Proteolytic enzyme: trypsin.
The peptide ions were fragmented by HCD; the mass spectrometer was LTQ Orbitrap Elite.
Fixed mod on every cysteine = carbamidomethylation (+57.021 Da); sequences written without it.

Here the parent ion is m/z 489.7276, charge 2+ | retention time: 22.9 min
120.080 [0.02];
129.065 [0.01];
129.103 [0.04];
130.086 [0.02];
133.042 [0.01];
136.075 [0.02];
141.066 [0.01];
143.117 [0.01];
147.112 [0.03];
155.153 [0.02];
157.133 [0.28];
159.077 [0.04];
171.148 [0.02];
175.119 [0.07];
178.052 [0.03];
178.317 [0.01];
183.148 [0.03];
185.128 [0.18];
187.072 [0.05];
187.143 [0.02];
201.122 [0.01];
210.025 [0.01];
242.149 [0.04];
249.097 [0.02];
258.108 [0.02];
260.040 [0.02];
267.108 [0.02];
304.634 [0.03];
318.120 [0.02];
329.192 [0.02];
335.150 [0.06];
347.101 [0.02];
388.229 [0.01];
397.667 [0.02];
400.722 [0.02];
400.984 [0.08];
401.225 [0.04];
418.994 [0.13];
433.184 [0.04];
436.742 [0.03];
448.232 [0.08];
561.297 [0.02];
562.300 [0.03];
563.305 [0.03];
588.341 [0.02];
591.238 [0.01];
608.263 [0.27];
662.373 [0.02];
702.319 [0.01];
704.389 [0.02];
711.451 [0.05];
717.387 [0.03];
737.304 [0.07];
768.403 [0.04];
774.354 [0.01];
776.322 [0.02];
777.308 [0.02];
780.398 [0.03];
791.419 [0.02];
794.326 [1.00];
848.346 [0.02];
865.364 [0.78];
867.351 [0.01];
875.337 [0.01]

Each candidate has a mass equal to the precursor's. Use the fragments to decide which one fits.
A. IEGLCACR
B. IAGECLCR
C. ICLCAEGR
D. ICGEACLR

B

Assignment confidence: very high
Fragment annotation:
- internal AG, 129.065
- immonium C(cam), 133.042
- a2, 157.133
- internal GE-CO, 159.077
- y1, 175.119
- b2, 185.128
- internal GE, 187.072
- b3, 242.149
- internal AGE, 258.108
- y4^2, 304.634
- y2-NH3, 318.120
- y2, 335.150
- internal GEC, 347.101
- y6^2, 397.667
- y7^2, 433.184
- y3, 448.232
- y4-NH3, 591.238
- y4, 608.263
- y5, 737.304
- y6-H2O, 776.322
- y6, 794.326
- y7, 865.364